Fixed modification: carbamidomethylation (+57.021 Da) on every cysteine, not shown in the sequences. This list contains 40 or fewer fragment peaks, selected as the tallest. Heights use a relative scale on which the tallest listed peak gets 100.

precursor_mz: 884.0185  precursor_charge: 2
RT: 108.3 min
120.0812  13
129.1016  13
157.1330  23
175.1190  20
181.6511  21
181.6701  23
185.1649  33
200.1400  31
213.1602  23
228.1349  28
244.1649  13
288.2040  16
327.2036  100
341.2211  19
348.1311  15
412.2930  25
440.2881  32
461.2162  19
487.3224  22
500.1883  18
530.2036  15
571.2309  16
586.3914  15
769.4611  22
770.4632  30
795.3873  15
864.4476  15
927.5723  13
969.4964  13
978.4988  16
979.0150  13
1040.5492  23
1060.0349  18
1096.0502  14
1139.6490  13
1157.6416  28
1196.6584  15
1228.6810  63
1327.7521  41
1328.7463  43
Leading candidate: VLNIVADDEVIVQIVK, 0.99
Formula: C80H139N19O25 | Theoretical neutral mass: 1766.0190 Da | Precursor mass error: +2.0 ppm | Cleavages seen: 8 of 15 | From protein: Chorismate pyruvate-lyase (Rv2949c, P9WIC5) | Organism: Mycobacterium tuberculosis | Observed mass: 1766.022 Da | Order not shown by the fragments: V1-L2, D7-E9, V10-I11, Q13-K16
Fragment assignments:
487.32  y4
586.39  y5 +V
1157.64  y10
1228.68  y11 +A
1327.75  y12 +V
213.16  b2 +VL
327.20  b3 +N
440.29  b4 +I
969.50  b9
129.10  y1-H2O
185.16  a2
412.29  a4
200.14  internal-LN-CO
228.13  internal-LN
341.22  internal-LNI
1328.75  y12 isotope

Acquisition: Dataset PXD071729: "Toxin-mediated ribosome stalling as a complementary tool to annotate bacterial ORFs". The biological source of the sample is Mycobacterium tuberculosis H37Rv. Enzymatic digestion was performed using trypsin. For these measurements the instrument was Orbitrap Eclipse.